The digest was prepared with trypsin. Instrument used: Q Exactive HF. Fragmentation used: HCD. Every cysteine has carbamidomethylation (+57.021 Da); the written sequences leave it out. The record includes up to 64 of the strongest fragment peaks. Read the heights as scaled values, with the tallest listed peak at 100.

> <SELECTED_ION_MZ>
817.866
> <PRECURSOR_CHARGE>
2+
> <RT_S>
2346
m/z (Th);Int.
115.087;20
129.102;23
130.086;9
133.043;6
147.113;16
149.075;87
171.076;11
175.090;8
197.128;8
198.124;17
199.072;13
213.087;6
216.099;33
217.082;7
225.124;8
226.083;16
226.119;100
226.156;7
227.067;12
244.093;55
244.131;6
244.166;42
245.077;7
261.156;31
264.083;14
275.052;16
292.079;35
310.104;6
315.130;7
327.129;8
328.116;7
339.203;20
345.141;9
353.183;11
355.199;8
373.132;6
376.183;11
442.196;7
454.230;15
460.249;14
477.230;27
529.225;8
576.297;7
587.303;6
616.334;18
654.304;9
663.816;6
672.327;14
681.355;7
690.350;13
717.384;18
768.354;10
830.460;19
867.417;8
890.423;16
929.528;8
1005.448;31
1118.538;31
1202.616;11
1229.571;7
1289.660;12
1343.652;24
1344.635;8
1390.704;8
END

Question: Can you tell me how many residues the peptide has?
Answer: 14 amino acid residues.

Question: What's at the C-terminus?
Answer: K (lysine).

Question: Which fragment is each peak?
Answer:
292.079: b2
1005.448: y9
1118.538: y10
261.156: y2
477.230: y4
1343.652: y12
129.102: y1-H2O
339.203: int(PQI)
147.113: y1
890.423: y8
454.230: int(PQID)
264.083: a2
672.327: y12^2
690.350: y6
376.183: y3
130.086: y1-NH3
576.297: y5
1229.571: y11-NH3
315.130: int(AEN)
663.816: y12-NH3^2
244.131: y2-NH3
133.043: Imm-C(cam)

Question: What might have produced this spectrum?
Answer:
1. MCPQIDAENVTDNK | 0.99
Probably co-isolated: NETSGSEVLTGVSEPK [z=2] - b2 244.093, y2 244.166, b3 345.141, y6 616.334, y7 717.384, y8 830.460, y9 929.528, y13 1289.660, y14 1390.704